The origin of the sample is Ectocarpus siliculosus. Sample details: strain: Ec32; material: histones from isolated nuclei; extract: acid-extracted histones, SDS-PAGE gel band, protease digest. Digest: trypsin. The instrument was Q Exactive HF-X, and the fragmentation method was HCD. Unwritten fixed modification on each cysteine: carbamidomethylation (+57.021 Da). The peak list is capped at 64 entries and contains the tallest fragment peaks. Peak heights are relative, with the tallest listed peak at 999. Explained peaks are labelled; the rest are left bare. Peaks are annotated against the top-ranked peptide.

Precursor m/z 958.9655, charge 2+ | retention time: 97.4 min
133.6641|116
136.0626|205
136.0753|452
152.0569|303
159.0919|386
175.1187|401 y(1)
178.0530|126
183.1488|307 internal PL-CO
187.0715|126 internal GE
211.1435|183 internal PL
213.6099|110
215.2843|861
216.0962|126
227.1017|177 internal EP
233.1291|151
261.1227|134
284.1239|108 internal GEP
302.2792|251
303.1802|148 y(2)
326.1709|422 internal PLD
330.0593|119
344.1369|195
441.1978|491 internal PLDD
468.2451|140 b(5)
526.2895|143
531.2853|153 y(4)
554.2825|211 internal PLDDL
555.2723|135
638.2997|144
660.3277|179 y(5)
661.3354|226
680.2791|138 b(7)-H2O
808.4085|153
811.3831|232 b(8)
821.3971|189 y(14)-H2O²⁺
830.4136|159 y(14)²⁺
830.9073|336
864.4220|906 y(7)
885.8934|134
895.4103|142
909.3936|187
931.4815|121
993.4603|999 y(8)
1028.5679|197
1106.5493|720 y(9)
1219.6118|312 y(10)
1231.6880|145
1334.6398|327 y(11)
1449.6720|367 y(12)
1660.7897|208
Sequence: AGEPLDDLLEGFEEVQR
Reliability: 0.99
Next best: nothing close
Chemical formula: C83H129N21O31 | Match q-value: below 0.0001 | From protein: Carboxyvinyl-carboxyphosphonate phosphorylmutase (Esi_0003_0046, D7FVV1) | Organism: Ectocarpus siliculosus | Residues the ladder does not order: A1-E3, P4-L5, G11-F12, E14-V15